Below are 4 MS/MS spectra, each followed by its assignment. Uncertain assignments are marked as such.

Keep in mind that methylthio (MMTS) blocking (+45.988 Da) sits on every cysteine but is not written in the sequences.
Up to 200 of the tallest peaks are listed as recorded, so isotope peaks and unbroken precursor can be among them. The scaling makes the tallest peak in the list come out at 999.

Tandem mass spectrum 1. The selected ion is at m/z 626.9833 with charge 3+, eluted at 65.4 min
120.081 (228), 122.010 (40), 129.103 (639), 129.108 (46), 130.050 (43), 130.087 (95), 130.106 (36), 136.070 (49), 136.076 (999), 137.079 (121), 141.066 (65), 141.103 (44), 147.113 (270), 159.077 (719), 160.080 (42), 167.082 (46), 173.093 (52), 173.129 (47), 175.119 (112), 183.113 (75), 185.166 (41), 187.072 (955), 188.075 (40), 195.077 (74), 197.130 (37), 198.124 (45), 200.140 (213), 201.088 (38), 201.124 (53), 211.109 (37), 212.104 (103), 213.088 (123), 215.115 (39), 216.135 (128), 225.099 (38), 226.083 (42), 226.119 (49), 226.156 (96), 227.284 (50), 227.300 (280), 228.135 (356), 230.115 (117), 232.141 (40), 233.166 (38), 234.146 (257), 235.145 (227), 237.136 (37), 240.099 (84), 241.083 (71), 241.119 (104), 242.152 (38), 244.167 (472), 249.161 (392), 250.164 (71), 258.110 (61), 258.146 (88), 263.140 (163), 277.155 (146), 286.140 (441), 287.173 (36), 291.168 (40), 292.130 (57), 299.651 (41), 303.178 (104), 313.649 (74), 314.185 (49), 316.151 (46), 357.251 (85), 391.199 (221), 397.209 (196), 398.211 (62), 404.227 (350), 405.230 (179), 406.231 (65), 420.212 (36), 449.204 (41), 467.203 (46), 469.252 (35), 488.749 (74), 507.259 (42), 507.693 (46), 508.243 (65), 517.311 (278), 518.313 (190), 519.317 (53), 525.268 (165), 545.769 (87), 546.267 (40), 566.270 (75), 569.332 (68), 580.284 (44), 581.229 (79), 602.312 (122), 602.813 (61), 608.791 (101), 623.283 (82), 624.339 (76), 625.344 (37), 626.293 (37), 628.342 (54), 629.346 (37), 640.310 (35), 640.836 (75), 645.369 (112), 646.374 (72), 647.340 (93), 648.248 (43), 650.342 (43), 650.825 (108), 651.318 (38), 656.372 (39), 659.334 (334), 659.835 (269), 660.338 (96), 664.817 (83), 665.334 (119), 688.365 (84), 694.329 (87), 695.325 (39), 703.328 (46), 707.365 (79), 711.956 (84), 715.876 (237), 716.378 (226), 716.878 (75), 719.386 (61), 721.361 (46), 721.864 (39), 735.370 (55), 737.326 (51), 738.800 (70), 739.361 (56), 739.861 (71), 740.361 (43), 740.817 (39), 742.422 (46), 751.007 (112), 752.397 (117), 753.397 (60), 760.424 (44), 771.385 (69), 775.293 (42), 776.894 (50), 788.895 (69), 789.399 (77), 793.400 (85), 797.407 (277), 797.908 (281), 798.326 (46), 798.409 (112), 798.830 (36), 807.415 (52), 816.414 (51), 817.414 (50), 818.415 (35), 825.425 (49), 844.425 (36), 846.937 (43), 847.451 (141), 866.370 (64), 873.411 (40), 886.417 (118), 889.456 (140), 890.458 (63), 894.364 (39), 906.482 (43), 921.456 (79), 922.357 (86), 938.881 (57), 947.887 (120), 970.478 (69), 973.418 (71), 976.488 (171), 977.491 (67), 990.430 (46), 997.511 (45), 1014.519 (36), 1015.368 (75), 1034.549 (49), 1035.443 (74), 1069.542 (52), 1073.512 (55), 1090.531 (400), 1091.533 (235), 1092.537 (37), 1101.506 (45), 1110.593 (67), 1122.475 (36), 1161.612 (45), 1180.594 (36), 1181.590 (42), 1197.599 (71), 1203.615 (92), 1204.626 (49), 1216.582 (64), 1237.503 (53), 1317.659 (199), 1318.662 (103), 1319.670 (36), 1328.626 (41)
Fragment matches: 147.113: y(1) +K; 234.146: y(2) +S; 397.209: y(3) +Y; 525.268: y(4) +Q; 263.140: y(4)++; 624.339: y(5) +V; 752.397: y(6) +Q; 889.456: y(7) +H; 976.488: y(8) +S; 488.749: y(8)++; 1090.531: y(9) +N; 545.769: y(9)++; 1203.615: y(10) +I; 602.312: y(10)++; 1317.659: y(11) +N; 659.334: y(11)++; 715.876: y(12)++ +I; 797.407: y(13)++ +Y; 846.937: y(14)++ +V; 187.072: b(2) +DA; 286.140: b(3) +V; 449.204: b(4) +Y; 129.103: y(1)-H2O; 130.087: y(1)-NH3; 216.135: y(2)-H2O; 507.259: y(4)-H2O; 508.243: y(4)-NH3; 735.370: y(6)-NH3; 1073.512: y(9)-NH3; 650.825: y(11)-NH3++; 707.365: y(12)-NH3++; 788.895: y(13)-NH3++; 159.077: a(2); 258.146: a(3); 200.140: int. IN-CO; 225.099: int. SH; 228.135: int. IN; 249.161: int. YI-CO; 277.155: int. YI; 292.130: int. QY; 391.199: int. YIN; 467.203: int. NSHQ; 136.076: imm(Y); 137.079: imm(Y) isotope; 160.080: a(2) isotope; 188.075: b(2) isotope; 250.164: int. YI-CO isotope; 398.211: y(3) isotope; 546.267: y(9)++ isotope; 602.813: y(10)++ isotope; 625.344: y(5) isotope; 659.835: y(11)++ isotope; 660.338: y(11)++ 2nd isotope; 716.378: y(12)++ isotope; 716.878: y(12)++ 2nd isotope; 753.397: y(6) isotope; 789.399: y(13)-NH3++ isotope; 797.908: y(13)++ isotope; 798.409: y(13)++ 2nd isotope; 890.458: y(7) isotope; 977.491: y(8) isotope; 1091.533: y(9) isotope; 1092.537: y(9) 2nd isotope; 1204.626: y(10) isotope; 1318.662: y(11) isotope; 1319.670: y(11) 2nd isotope
Best match: DAVYININSHQVQYSK
How sure: almost certain
Not ruled out: -
Elemental formula: C83H127N23O27; Calculated monoisotopic mass: 1877.9272 Da; Precursor error: +0.5 ppm

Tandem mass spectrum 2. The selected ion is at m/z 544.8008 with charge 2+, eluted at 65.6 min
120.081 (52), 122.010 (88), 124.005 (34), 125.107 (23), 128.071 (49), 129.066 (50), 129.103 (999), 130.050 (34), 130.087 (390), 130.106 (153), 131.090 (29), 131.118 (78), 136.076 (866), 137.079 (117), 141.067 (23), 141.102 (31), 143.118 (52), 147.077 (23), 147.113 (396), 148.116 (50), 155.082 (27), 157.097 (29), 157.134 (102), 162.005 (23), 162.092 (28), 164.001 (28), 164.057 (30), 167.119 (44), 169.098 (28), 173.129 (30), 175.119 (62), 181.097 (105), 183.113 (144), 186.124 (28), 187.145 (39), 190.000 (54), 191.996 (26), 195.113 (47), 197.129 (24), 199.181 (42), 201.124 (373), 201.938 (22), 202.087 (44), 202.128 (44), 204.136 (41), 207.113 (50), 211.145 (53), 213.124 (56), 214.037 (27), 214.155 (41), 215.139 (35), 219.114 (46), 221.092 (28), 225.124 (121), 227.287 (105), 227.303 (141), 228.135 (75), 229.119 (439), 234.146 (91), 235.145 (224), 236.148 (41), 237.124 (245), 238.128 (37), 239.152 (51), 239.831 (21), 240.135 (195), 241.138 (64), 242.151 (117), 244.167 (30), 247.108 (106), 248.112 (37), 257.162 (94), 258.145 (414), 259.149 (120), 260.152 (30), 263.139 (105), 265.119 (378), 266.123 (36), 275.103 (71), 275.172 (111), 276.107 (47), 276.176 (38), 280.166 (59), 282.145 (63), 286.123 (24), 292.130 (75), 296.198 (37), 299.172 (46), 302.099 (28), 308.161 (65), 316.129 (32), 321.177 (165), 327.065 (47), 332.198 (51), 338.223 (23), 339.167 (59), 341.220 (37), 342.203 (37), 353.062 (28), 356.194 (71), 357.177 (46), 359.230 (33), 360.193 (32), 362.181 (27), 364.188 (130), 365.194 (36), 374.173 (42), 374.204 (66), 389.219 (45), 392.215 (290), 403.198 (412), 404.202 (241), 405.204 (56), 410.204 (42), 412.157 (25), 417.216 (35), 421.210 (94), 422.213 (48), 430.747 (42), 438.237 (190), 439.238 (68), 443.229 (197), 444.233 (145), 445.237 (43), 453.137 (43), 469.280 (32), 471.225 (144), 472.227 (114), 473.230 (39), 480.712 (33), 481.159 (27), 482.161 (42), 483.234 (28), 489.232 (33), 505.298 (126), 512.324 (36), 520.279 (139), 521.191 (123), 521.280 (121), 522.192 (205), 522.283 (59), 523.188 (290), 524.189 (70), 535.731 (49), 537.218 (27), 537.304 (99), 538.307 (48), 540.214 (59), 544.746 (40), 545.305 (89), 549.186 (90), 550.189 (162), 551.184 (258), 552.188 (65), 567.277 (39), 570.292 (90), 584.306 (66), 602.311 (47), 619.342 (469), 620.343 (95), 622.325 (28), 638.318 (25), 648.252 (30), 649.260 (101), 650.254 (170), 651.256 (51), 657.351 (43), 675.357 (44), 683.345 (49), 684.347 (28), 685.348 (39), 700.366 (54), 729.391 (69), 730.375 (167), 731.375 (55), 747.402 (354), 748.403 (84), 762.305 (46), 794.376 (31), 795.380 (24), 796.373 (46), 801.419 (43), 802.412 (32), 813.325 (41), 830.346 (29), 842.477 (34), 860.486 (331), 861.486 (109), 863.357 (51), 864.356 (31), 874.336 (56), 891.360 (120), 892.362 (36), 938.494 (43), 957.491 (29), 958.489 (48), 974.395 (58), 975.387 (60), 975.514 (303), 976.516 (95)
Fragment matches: 147.113: y(1) +K; 234.146: y(2) +S; 321.177: y(3) +S; 392.215: y(4) +A; 505.298: y(5) +L; 619.342: y(6) +N; 747.402: y(7) +Q; 374.204: y(7)++; 860.486: y(8) +L; 430.747: y(8)++; 975.514: y(9) +D; 229.119: b(2) +LD; 342.203: b(3) +L; 584.306: b(5) +QN; 129.103: y(1)-H2O; 130.087: y(1)-NH3; 602.311: y(6)-NH3; 729.391: y(7)-H2O; 730.375: y(7)-NH3; 842.477: y(8)-H2O; 958.489: y(9)-NH3; 567.277: b(5)-NH3; 201.124: a(2); 299.172: int. NLA; 356.194: int. LQN; 357.177: int. DLQ; 469.280: int. LQNL; 471.225: int. DLQN; 130.106: y(1)-H2O isotope; 131.090: y(1)-NH3 isotope; 148.116: y(1) isotope; 202.128: a(2) isotope; 620.343: y(6) isotope; 731.375: y(7)-NH3 isotope; 748.403: y(7) isotope; 861.486: y(8) isotope; 976.516: y(9) isotope
Best match: LDLQNLASSK
How sure: almost certain
Not ruled out: -
Elemental formula: C46H81N13O17; Calculated monoisotopic mass: 1087.5873 Da; Precursor error: -0.3 ppm

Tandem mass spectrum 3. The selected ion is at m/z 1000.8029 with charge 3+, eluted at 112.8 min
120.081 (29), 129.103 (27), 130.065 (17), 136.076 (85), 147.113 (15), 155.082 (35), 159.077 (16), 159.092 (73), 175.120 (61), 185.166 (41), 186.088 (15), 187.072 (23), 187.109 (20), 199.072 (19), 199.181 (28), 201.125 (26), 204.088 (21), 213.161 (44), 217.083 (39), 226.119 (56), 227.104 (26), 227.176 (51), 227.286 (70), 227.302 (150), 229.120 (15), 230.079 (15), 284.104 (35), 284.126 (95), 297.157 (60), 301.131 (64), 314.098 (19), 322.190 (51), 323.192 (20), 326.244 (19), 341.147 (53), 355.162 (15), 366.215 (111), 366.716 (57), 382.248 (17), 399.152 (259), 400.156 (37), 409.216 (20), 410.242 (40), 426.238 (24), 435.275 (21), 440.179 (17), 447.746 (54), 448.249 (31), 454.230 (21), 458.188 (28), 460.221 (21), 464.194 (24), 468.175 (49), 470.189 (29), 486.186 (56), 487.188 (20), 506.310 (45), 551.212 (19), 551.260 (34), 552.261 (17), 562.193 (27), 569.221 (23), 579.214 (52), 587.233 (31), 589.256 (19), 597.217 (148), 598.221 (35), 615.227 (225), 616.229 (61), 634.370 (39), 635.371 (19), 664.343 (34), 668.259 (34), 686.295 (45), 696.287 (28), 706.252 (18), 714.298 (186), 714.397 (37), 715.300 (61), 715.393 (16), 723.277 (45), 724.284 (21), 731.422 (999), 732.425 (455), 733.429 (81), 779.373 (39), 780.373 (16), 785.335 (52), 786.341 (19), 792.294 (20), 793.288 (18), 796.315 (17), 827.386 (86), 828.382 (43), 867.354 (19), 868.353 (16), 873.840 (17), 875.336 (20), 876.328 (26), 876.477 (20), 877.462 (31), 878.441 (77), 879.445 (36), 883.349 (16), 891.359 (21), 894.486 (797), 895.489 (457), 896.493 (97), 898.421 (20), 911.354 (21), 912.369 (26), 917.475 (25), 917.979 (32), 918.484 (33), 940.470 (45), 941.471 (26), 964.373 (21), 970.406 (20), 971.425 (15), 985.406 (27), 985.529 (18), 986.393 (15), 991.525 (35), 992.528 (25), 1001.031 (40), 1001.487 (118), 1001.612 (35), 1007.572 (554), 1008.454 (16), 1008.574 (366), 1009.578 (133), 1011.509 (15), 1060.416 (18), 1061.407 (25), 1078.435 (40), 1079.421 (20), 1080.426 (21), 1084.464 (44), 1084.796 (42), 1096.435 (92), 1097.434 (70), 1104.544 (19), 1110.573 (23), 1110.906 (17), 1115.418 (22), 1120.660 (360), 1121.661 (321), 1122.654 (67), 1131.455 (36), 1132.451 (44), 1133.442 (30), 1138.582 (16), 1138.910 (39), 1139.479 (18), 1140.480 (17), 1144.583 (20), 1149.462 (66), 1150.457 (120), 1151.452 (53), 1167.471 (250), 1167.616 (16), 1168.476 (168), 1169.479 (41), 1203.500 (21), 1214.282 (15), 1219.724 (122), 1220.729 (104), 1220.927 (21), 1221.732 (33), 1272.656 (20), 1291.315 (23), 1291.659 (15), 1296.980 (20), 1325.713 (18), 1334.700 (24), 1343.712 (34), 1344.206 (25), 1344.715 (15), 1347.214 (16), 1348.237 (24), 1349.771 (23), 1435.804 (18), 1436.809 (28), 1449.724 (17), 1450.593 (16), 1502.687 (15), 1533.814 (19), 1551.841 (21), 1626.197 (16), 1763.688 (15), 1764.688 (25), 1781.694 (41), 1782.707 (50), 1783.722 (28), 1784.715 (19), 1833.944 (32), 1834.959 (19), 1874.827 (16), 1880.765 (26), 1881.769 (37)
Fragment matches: 175.120: y(1) +R; 322.190: y(2) +F; 435.275: y(3) +I; 506.310: y(4) +A; 634.370: y(5) +Q; 731.422: y(6) +P; 366.215: y(6)++; 894.486: y(7) +Y; 447.746: y(7)++; 1007.572: y(8) +L; 1120.660: y(9) +I; 1219.724: y(10) +V; 1435.804: y(12) +SE; 1833.944: y(16); 917.475: y(16)++; 301.131: b(2) +WN; 464.194: b(3) +Y; 723.277: b(6) +DGS; 911.354: b(8) +ST; 1096.435: b(10) +GQ; 1167.471: b(11) +A; 1450.593: b(14) +PGE; 1781.694: b(17) +DSE; 1880.765: b(18) +V; 714.397: y(6)-NH3; 877.462: y(7)-NH3; 1533.814: y(13)-NH3; 284.104: b(2)-NH3; 562.193: b(4)-NH3; 706.252: b(6)-NH3; 792.294: b(7)-H2O; 1078.435: b(10)-H2O; 1149.462: b(11)-H2O; 1150.457: b(11)-NH3; 1763.688: b(17)-H2O; 1139.479: a(11); 155.082: int. PG; 159.077: int. TG; 185.166: int. VI-CO; 186.088: int. GQ; 187.072: int. GE; 199.072: int. SE-H2O; 199.181: int. IL-CO; 201.125: int. EV-CO; 213.161: int. VI; 217.083: int. SE; 226.119: int. PQ; 227.176: int. IL; 229.120: int. EV; 284.126: int. PGE; 297.157: int. QAP; 326.244: int. VIL; 355.162: int. APGE; 399.152: int. PGED; 410.242: int. PQAI; 460.221: int. YPQA; 486.186: int. PGEDS; 615.227: int. PGEDSE; 120.081: imm(F); 136.076: imm(Y); 159.092: imm(W); 323.192: y(2) isotope; 366.716: y(6)++ isotope; 400.156: int. PGED isotope; 448.249: y(7)++ isotope; 487.188: int. PGEDS isotope; 616.229: int. PGEDSE isotope; 635.371: y(5) isotope; 724.284: b(6) isotope; 732.425: y(6) isotope; 733.429: y(6) 2nd isotope; 895.489: y(7) isotope; 896.493: y(7) 2nd isotope; 917.979: y(16)++ isotope; 918.484: y(16)++ 2nd isotope; 1008.574: y(8) isotope; 1009.578: y(8) 2nd isotope; 1097.434: b(10) isotope; 1121.661: y(9) isotope; 1140.480: a(11) isotope; 1151.452: b(11)-NH3 isotope; 1168.476: b(11) isotope; 1169.479: b(11) 2nd isotope; 1220.729: y(10) isotope; 1221.732: y(10) 2nd isotope; 1436.809: y(12) isotope; 1764.688: b(17)-H2O isotope; 1782.707: b(17) isotope; 1783.722: b(17) 2nd isotope; 1784.715: b(17) 3rd isotope; 1834.959: y(16) isotope; 1881.769: b(18) isotope
Best match: WNYDGSSTGQAPGEDSEVILYPQAIFR
How sure: almost certain
Not ruled out: -
Elemental formula: C134H194N34O45; Calculated monoisotopic mass: 2999.3937 Da; Precursor error: -2.3 ppm

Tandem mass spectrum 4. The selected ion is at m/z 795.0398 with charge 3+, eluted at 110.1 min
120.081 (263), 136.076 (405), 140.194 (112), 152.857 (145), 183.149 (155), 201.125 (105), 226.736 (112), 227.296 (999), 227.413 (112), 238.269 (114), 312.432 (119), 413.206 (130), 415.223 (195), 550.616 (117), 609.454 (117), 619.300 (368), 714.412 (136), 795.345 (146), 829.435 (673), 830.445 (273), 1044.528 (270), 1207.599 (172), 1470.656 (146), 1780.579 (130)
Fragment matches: 619.300: y(5); 829.435: y(7) +PI; 415.223: y(7)++; 1044.528: y(10) +GGT; 1207.599: y(11) +Y; 201.125: int. SL; 413.206: int. PSLD; 136.076: imm(Y); 830.445: y(7) isotope
Best match: ESAPSLDTICLYGGTPIGQQMR
How sure: about even
Not ruled out: -

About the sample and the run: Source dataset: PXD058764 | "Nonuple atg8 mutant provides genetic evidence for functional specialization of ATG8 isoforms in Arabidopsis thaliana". Biological source: Arabidopsis thaliana. Sample conditions: strain: Col-0; material: seedlings, 7-day-old; extract: streptavidin pull-down of biotinylated proteins, on-bead trypsin digest. Protease: trypsin. MS2 spectra: HCD, acquired on Orbitrap Exploris 480.